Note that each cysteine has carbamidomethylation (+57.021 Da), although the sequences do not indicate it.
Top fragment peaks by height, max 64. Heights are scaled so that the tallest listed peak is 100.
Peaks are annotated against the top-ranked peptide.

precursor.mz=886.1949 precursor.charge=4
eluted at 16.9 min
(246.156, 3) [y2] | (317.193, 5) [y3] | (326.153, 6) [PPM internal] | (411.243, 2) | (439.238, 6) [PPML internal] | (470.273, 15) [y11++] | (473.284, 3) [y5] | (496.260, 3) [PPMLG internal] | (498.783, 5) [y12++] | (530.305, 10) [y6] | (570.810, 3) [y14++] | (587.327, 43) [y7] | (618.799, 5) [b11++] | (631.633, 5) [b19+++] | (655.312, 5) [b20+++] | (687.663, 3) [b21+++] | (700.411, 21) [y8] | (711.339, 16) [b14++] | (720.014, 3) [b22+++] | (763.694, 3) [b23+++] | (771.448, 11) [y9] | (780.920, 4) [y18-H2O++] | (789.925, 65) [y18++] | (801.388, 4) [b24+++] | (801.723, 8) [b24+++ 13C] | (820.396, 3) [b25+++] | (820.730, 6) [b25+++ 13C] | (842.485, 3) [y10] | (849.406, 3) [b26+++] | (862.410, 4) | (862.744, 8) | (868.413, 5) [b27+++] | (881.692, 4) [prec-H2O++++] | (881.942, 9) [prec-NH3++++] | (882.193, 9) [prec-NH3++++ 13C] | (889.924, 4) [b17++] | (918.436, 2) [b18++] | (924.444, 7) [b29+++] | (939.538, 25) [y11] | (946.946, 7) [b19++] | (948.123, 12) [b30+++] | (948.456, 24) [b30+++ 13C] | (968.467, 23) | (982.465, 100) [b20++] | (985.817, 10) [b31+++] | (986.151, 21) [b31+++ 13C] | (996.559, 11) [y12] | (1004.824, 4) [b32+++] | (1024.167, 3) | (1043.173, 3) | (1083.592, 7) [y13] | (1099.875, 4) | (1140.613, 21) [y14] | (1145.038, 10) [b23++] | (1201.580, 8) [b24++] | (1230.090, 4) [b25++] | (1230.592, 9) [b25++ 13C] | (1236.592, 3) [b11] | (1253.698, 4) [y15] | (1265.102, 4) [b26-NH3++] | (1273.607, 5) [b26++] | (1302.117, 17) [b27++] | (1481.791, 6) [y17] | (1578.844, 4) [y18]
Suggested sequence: MARPTRHPSSDGGAPPYGGAPPMLGSGPAALGGGVAAR
Certainty: secure, 99%
Mods: none
Formula: C151H241N49O46S2
Calculated monoisotopic mass: 3540.7467 Da
Matched intensity: 93%
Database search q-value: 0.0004
Measured neutral mass: 3540.750 Da

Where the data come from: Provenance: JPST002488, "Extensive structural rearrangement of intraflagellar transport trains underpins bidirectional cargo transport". Species: Chlamydomonas reinhardtii. The study determines the structure of retrograde intraflagellar transport trains in Chlamydomonas cilia using cryo-electron tomography and in situ cross-linking mass spectrometry. Cilia from a temperature-sensitive dynein-2 mutant, shifted to the restrictive temperature to enrich retrograde trains, were cross-linked with DSSO during deciliation. Size-exclusion fractions of the digest were analysed by LC-MS in two independent preparations. Sample details: strain: CC-4422 (dhc1b-3, mt+); genotype: dhc1b-3 temperature-sensitive dynein-2 heavy chain mutant; material: cilia; treatment: 34 °C for 10 hours, in situ DSSO cross-linking; medium: Tris-acetate-phosphate (TAP); extract: DSSO cross-linked peptides, size exclusion chromatography fraction; fraction: SEC A4. enzyme=trypsin. These spectra were measured on Orbitrap Eclipse.